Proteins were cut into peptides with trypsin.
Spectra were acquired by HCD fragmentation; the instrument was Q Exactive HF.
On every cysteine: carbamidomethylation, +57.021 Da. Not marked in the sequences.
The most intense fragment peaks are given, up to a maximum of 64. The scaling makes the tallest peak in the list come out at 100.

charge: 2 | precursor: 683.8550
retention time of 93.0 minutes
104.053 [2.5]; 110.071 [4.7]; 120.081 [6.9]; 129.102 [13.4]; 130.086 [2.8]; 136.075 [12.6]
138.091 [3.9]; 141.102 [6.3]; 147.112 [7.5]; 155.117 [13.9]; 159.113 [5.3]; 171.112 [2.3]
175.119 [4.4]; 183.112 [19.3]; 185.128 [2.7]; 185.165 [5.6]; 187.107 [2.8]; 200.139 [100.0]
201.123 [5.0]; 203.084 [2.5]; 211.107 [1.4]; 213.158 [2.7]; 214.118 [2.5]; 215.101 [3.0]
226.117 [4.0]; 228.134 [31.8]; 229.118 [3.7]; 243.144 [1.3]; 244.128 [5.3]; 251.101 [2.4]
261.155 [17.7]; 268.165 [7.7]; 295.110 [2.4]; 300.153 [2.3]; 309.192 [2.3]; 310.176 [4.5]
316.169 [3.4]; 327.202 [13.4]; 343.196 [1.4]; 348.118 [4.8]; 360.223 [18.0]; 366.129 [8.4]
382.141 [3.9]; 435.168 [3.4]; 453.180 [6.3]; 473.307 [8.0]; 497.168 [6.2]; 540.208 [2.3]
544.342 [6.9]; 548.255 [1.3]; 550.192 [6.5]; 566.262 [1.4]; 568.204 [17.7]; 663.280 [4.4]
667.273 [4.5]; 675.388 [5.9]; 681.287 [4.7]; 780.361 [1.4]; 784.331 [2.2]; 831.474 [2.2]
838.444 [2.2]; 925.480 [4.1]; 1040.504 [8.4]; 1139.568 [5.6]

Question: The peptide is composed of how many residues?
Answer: It has 12 residues.

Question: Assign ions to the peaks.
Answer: {"y1": 147.112, "y2": 261.155, "y3": 360.223, "y4": 473.307, "y5": 544.342, "y6": 675.388, "y7": 838.444, "y8": 925.480, "y9": 1040.504, "y10": 1139.568, "b2": 228.134, "b3": 327.202, "y1-H2O": 129.102, "y1-NH3": 130.086, "y2-H2O": 243.144, "y2-NH3": 244.128, "y3-NH3": 343.196, "b2-NH3": 211.107, "b3-H2O": 309.192, "b3-NH3": 310.176, "a2": 200.139, "internal AI": 185.128, "internal LV-CO": 185.165, "internal VD-CO": 187.107, "internal MA": 203.084, "internal LV": 213.158, "internal VN": 214.118, "internal VD": 215.101, "internal SY": 251.101, "internal YM": 295.110, "internal MAI": 316.169, "internal DSY-H2O": 348.118, "internal DSY": 366.129, "internal SYM": 382.141, "internal SYMA": 453.180, "internal DSYM": 497.168, "immonium M": 104.053, "immonium Y": 136.075}

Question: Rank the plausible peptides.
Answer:
  NLVDSYMAIVNK (99%)

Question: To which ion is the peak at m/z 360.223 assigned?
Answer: Ion y3 is the peak at m/z 360.223: the last 3 residues (VNK), charge 1+.

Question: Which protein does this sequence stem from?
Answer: dynamin GTPase (DNM1, A0ABI8ADH2), residues 664 to 675.

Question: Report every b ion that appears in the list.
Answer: b2 and b3.

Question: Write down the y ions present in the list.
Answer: y1, y2, y3, y4, y5, y6, y7, y8, y9 and y10.